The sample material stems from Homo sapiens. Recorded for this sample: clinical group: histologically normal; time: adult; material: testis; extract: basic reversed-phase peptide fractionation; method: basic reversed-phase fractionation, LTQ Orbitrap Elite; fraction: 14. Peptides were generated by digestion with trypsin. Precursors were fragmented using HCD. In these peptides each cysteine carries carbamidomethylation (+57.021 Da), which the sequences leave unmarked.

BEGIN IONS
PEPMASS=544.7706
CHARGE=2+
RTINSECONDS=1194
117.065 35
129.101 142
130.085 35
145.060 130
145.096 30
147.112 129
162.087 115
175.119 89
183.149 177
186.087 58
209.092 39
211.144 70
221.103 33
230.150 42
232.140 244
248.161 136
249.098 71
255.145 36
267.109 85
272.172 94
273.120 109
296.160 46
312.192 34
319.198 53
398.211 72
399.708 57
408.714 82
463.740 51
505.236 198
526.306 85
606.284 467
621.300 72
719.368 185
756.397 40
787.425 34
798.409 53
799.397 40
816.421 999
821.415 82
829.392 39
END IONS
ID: SGQPLTGTN(deam)GR (confidence 99%)
Chemical formula: C43H73N15O18
Calculated monoisotopic mass: 1087.5258 Da
Precursor mass error: +0.8 ppm
Source protein: Myotubularin-related protein 9 (MTMR9, Q96QG7)
Position in protein: 202-212
Matched peaks:
117.07 → a2
145.06 → b2
175.12 → y1
183.15 → internal-PL-CO
186.09 → internal-GQ
211.14 → internal-PL
232.14 → y2
273.12 → b3
312.19 → internal-PLT
399.71 → y8-H2O++
408.71 → y8++
463.74 → y9-H2O++
505.24 → y5
606.28 → y6
719.37 → y7
798.41 → y8-H2O
799.40 → y8-NH3
816.42 → y8